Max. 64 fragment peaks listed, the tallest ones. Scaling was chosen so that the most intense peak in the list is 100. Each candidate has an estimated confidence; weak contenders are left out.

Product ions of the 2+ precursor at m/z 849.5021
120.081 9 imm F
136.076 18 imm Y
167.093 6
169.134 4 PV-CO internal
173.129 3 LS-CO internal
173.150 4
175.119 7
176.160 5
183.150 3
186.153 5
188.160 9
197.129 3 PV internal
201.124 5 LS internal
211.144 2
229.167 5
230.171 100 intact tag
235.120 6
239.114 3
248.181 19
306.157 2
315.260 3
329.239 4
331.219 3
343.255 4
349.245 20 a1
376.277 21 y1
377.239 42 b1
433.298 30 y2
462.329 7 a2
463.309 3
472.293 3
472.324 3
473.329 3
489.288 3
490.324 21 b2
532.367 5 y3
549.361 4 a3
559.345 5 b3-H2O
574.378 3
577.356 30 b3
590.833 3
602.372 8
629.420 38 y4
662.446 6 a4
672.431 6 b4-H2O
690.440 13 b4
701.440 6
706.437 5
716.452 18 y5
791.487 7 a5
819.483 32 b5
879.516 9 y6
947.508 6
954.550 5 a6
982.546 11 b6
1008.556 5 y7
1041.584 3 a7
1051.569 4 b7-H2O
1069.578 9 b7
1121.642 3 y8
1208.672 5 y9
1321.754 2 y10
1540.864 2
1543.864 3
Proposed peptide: [TMT6plex]-FLSLEYSPVGK[TMT6plex]
Confidence: 99%
Elemental formula: C75[13C]8H130N14[15N]2O21; Calculated mass: 1696.9806 Da; Error: +5.4 ppm; Share of listed intensity explained: 78%; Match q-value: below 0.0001; Protein: Rho GTPase-activating protein 39 (Arhgap39, P59281)

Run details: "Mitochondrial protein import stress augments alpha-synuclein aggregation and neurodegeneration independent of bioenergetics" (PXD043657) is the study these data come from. Sample species: Mus musculus. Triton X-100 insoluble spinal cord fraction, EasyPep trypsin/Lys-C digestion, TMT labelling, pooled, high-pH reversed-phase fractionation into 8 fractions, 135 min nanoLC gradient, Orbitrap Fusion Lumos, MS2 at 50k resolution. Cleavage enzyme: trypsin. MS instrument: Orbitrap Fusion Lumos.